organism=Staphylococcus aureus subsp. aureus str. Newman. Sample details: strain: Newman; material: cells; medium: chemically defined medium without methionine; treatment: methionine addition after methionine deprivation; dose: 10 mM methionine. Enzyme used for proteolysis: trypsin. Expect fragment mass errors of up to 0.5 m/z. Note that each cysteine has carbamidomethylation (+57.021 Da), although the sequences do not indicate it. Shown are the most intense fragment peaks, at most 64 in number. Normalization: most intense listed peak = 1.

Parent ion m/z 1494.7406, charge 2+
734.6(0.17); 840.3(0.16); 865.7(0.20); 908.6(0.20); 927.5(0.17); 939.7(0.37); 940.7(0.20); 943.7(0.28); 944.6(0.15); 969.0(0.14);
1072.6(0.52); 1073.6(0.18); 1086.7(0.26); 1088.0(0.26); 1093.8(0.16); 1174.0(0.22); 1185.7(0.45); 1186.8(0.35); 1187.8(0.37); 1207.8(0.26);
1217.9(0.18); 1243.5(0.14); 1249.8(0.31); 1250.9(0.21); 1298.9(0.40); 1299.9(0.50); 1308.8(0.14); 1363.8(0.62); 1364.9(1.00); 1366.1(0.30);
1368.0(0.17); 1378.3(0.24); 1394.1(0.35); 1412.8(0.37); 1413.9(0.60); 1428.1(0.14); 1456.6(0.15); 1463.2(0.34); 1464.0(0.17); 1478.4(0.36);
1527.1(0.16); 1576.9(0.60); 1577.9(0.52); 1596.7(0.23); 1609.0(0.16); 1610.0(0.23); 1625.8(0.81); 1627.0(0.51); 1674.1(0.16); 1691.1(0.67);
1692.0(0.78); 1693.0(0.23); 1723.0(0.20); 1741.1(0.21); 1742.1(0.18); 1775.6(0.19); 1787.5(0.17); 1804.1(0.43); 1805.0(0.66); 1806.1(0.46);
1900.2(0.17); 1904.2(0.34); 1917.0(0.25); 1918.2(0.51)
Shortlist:
1. GKATEEQAQELLNNVNYFGTMLVYAGK, probability 0.90
Molecular formula: C132H206N34O43S | Intensity explained: 41% | Bond coverage: 10 of 26 | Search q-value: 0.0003 | Taxon: Staphylococcus aureus | Precursor neutral mass: 2987.467 Da | Order taken from the database: G1-A8, N14-V15, G19-K27
Matched peaks: 939.7: y9, 940.7: y9+i, 943.7: b9, 944.6: b9+i, 1072.6: b10, 1073.6: b10+i, 1086.7: y10, 1088.0: y19²⁺, 1185.7: b11, 1186.8: b11+i, 1249.8: y11, 1250.9: y11+i, 1298.9: b12, 1363.8: y12, 1412.8: b13, 1576.9: y14, 1577.9: y14+i, 1691.1: y15, 1692.0: y15+i, 1723.0: b16-NH3, 1804.1: y16, 1917.0: y17